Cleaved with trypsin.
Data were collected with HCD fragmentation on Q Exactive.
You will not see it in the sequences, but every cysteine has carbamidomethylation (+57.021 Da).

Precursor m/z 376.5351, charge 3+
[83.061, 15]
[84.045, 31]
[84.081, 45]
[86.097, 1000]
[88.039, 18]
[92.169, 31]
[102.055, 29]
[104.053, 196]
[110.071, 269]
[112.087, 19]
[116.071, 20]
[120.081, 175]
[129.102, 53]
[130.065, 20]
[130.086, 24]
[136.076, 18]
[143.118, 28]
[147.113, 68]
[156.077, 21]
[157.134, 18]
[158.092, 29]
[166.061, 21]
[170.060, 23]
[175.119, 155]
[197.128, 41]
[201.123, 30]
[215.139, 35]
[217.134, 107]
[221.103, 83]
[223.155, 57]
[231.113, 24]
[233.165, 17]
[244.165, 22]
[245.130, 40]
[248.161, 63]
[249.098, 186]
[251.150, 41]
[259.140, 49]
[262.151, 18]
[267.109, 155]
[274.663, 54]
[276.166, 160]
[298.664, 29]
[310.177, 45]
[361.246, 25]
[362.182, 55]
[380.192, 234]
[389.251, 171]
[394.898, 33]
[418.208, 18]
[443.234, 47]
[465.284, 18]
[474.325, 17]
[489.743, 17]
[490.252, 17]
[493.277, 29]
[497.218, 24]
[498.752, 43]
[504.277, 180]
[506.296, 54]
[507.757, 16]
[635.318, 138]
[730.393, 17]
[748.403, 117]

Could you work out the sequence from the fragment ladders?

The precursor, m/z 376.5351 with charge state 3+, has neutral mass 1126.583 Da.

Reading from the C-terminal end, the y series starts at water plus a proton (19.018):
y1 175.119: +156.101 = R
y2 276.166: +101.047 = T
y3 389.251: +113.085 = L/I
y4 504.277: +115.026 = D
y5 635.318: +131.041 = M
y6 748.403: +113.085 = L/I
From the final y ion to the whole peptide (MH+): 379.19 = an unassigned stretch

For the b series, read from the N-terminus and start from a proton (1.007):
b ion 380.192: +379.185 = an unassigned stretch
b ion 493.277: +113.085 = L/I

These steps get as far as <gap 379.185>LMDLTR, leaving the gaps open. Mass does not tell L from I, so L stands for either.

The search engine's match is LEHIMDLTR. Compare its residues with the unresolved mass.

The gap of 379.185 is LEH, calculated 379.186.
Total: 1126.580 Da calculated, 1126.583 Da from the precursor.

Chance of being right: 0.99
Peaks accounted for:
84.045  immonium E-H2O
86.097  immonium L/I
88.039  immonium D
102.055  immonium E
104.053  immonium M
110.071  immonium H
112.087  immonium R-NH3
158.092  y1-NH3+
175.119  y1+
215.139  a2+
223.155  internal HI-CO
245.130  internal IM
249.098  internal EH-H2O
251.150  internal HI
259.140  y2-NH3+
267.109  internal EH
276.166  y2+
362.182  b3-H2O+
380.192  b3+
389.251  y3+
443.234  y7++
465.284  a4+
493.277  b4+
497.218  internal HIMD
498.752  y8-H2O++
504.277  y4+
507.757  y8++
635.318  y5+
730.393  y6-H2O+
748.403  y6+